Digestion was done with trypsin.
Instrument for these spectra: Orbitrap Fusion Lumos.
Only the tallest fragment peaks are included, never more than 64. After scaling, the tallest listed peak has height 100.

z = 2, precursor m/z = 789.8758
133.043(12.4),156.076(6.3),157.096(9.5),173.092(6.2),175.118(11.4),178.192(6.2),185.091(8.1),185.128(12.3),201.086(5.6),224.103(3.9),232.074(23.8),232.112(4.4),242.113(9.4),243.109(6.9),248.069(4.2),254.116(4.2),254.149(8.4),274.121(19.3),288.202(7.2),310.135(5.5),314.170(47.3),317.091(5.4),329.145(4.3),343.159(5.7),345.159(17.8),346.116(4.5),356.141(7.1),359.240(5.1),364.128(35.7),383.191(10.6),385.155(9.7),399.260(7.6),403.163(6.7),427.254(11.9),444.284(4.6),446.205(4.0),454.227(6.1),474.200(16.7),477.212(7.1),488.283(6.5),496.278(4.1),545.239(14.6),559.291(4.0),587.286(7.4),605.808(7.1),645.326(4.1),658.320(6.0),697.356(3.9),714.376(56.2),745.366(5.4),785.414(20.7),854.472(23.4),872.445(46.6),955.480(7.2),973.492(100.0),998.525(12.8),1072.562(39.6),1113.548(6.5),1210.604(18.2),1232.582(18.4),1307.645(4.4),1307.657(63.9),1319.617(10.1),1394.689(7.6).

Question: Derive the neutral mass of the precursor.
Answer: Subtract 1.00728 from the m/z and multiply the result by 2: 1577.737 Da.

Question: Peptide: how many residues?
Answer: 15 amino acid residues.

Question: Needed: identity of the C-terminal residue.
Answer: Arginine, i.e. R.

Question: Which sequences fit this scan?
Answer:
  ATSSC(+57.02)VTSAPEEALR | 0.99

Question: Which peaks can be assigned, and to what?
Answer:
175.118  y1
288.202  y2
359.240  y3
488.283  y4
714.376  y6
785.414  y7
872.445  y8
973.492  y9
1072.562  y10
1232.582  y11
1319.617  y12
173.092  b2
697.356  y6-NH3
955.480  y9-H2O
242.113  b3-H2O
329.145  b4-H2O
314.170  internal EAL
133.043  C(cam) immonium

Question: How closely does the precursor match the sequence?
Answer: +1.0 ppm, based on a calculated m/z of 789.8750.

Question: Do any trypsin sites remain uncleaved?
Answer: Missed sites: 0.